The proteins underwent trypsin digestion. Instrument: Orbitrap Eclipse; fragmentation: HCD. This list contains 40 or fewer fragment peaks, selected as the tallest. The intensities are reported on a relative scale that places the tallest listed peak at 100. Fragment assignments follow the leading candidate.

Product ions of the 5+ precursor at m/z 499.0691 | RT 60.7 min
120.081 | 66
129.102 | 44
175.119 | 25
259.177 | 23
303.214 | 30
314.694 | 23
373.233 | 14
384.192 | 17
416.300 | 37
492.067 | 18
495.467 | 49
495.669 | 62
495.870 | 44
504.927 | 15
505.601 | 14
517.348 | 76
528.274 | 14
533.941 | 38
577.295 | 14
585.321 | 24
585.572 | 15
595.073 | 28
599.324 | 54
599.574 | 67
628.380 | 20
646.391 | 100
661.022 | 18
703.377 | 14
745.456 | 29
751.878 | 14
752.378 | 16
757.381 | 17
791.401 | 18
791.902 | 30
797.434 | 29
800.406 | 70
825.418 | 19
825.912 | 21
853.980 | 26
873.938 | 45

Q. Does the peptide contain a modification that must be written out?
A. No reportable modification.

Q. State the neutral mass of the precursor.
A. Neutral mass: 2490.309 Da; formula: (m/z − 1.00728) × 5.

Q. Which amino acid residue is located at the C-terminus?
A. Arginine (R)

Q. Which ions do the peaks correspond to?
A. 646.39 (y5); 517.35 (y4); 800.41 (b16++); 120.08 (immonium F); 495.67 (parent-NH3^5); 495.47 (parent-H2O^5); 873.94 (b17++); 495.87 (parent-NH3^5 isotope); 533.94 (b16+++); 416.30 (y3); 303.21 (y2); 791.90 (b16-H2O++ isotope); 745.46 (y6); 797.43 (y13++); 853.98 (y14++); 175.12 (y1); 259.18 (y4++); 314.69 (y5-H2O++); 628.38 (y5-H2O); 791.40 (b16-H2O++); 384.19 (b5); 504.93 (b15+++); 373.23 (y6++); 703.38 (y18+++)

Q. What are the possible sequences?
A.
1) PGSAAKGSELSERIESFVETLKR (prob. 0.99)